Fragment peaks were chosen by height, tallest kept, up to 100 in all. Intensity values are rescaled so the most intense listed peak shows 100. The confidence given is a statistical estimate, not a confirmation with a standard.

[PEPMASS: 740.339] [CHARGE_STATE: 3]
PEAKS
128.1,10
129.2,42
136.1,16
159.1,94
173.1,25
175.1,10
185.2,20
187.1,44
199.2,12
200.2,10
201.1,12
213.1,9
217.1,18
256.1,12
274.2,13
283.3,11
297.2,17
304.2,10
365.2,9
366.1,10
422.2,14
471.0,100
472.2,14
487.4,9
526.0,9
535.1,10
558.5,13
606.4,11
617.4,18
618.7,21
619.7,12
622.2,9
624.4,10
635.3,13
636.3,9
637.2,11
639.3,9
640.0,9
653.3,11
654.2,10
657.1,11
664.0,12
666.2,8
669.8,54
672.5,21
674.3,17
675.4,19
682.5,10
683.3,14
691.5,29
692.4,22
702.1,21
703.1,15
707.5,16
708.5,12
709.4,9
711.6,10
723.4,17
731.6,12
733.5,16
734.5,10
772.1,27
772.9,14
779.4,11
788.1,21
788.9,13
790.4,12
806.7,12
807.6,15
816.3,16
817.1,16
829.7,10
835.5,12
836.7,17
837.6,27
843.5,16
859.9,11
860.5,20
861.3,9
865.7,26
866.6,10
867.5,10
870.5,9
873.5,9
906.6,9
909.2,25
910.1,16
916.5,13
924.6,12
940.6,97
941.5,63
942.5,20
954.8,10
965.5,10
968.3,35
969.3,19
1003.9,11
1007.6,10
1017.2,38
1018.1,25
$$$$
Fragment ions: 175.1 = y1 +R; 617.4 = y7; 843.5 = y9 +PE; 940.6 = y10 +P; 471.0 = y10++; 1017.2 = y21++; 187.1 = b2 +SV; 274.2 = b3 +S; 816.3 = b9; 968.3 = y21-H3PO4++; 256.1 = b3-H2O; 683.3 = b8-H2O; 159.1 = a2; 941.5 = y10 isotope
Potential peptides:
#1 SVSESGPGDS(ph)PAKPPEGSAGVAR - very strong
Theoretical neutral mass: 2217.9903 Da | Share of listed intensity explained: 31% | Bonds covered: 7 of 22 | Residues the ladder does not order: S1-V2, E4-D9, S10-K13, P15-E16, G17-A22

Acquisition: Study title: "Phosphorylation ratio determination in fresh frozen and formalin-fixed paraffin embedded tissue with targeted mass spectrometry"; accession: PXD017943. Biological source: Homo sapiens. Experimental condition: material: fresh frozen brain tissue; clinical group: normal brain. Which instrument? Orbitrap Fusion Lumos. Low-resolution MS/MS; allow 0.5 m/z on fragment masses.